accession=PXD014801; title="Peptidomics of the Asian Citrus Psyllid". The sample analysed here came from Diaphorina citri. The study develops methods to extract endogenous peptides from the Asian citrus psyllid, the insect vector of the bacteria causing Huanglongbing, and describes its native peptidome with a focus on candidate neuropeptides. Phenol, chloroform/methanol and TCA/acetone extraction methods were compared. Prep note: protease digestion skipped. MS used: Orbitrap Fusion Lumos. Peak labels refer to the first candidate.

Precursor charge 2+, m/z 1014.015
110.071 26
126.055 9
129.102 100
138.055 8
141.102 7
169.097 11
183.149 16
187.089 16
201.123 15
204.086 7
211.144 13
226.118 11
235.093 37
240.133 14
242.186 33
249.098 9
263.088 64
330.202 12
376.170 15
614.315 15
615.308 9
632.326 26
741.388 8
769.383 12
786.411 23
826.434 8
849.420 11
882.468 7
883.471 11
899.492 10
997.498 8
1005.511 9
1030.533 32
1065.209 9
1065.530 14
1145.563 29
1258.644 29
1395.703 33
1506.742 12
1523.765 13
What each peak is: 110.071 -> Imm-H | 183.149 -> int PI-CO | 211.144 -> int PI | 235.093 -> a2 | 242.186 -> int LK | 263.088 -> b2 | 330.202 -> y3 | 376.170 -> b3 | 614.315 -> b5-H2O | 632.326 -> b5 | 741.388 -> a6 | 769.383 -> b6 | 786.411 -> y7 | 826.434 -> y14++ | 849.420 -> b14++ | 882.468 -> b7 | 899.492 -> y8 | 997.498 -> b8 | 1005.511 -> p-NH3++ | 1030.533 -> y9 | 1145.563 -> y10 | 1258.644 -> y11 | 1395.703 -> y12 | 1506.742 -> y13-NH3 | 1523.765 -> y13
Call: MMLKQHLDMIGRNEPIT (almost certain, 99%)
Molecular formula: C86H147N25O25S3
Calculated monoisotopic mass: 2026.0162 Da
Bond coverage: 10 of 16
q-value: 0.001
Protein's organism: Diaphorina citri
Residues whose order the peaks leave open: G11-E14, P15-T17